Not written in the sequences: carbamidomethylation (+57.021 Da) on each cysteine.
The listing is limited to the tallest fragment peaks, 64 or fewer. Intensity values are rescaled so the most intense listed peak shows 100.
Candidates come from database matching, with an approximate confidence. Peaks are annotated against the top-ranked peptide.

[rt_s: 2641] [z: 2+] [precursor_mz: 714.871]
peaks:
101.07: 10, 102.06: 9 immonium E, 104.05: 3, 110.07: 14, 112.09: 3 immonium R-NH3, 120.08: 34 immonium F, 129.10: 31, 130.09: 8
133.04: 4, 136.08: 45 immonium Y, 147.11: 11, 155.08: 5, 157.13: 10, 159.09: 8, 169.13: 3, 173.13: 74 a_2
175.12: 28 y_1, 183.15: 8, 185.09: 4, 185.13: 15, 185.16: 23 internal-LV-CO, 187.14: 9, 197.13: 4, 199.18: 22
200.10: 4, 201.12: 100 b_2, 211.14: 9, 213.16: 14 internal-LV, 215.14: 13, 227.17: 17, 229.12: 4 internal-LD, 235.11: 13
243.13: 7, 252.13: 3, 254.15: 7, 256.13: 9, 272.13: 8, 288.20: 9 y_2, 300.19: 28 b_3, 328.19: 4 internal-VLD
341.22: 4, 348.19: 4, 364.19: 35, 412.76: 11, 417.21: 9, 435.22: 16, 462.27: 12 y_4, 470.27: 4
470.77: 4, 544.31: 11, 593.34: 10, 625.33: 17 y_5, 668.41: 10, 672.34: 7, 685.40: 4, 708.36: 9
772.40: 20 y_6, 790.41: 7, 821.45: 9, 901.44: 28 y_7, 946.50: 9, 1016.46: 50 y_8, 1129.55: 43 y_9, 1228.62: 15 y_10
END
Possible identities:
#1 SLVLDEFYSSLR (very strong)
Formula: C65H101N15O21; Theoretical neutral mass: 1427.7296 Da; Intensity explained: 57%; Bond coverage: 9 of 11; Protein match: GPN-loop GTPase 1 (GPN1, Q9HCN4); Observed mass: 1427.727 Da; Order taken from the database: S1-L2

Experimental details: Derived from Homo sapiens. Conditions of this sample: run type: fraction series; strain: HCCLM3; material: cells; health: hepatocellular carcinoma; method: Q Exactive, data-dependent LC-MS/MS. Fragmentation: HCD.